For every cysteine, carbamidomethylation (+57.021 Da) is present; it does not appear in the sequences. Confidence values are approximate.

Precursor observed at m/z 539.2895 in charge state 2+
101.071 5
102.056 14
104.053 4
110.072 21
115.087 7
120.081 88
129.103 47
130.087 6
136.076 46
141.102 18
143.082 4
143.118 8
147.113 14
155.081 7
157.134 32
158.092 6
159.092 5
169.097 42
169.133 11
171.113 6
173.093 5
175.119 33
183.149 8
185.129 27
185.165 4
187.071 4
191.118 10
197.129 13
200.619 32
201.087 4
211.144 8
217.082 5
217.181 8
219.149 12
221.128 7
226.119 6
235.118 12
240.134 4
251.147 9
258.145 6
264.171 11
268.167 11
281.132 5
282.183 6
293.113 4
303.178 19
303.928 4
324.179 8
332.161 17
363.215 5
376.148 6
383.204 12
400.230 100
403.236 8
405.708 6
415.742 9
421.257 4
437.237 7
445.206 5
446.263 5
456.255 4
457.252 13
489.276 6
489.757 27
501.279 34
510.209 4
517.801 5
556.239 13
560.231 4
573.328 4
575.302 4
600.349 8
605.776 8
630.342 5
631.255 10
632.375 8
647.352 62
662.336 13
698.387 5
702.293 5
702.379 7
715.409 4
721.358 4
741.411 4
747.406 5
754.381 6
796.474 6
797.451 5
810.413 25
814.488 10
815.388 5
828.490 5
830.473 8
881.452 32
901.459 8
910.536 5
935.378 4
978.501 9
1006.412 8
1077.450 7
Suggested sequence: VPAYPEVFR (prob. 99%)
PTMs: none | Theoretical neutral mass: 1076.5655 Da | Precursor error: -1.0 ppm | Explained intensity: 32% | Bond coverage: 6 of 8 | From protein: Pleckstrin homology domain-containing family A member 6 (Plekha6, Q7TQG1) | Organism: Mus musculus | Neutral mass: 1076.564 Da | Stretches of unproven order: P5-E6, V7-F8
What each peak is: 102.056 -> imm(E) | 120.081 -> imm(F) | 136.076 -> imm(Y) | 158.092 -> y1-NH3+ | 169.133 -> a2+ | 175.119 -> y1+ | 197.129 -> b2+ | 268.167 -> b3+ | 324.179 -> y5++ | 332.161 -> int PAY | 405.708 -> y6++ | 421.257 -> y3+ | 489.757 -> y8++ | 647.352 -> y5+ | 810.413 -> y6+ | 881.452 -> y7+ | 978.501 -> y8+
Looks chimeric with: LAADNSKDPYDPHKVYEFVTPGAR/5 at m/z 538.87, with 185.129 -> b2+ | 303.178 -> y3+ | 400.230 -> y4+ | 501.279 -> y5+ | 600.349 -> y6+ | 815.388 -> b8+

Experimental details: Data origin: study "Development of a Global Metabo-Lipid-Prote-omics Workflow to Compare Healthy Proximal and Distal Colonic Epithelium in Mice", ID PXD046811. Material from Mus musculus was analysed. Sample details: genotype: wild type; health: healthy. The digest was prepared with trypsin. The instrument was Q Exactive HF-X, and the fragmentation method was HCD.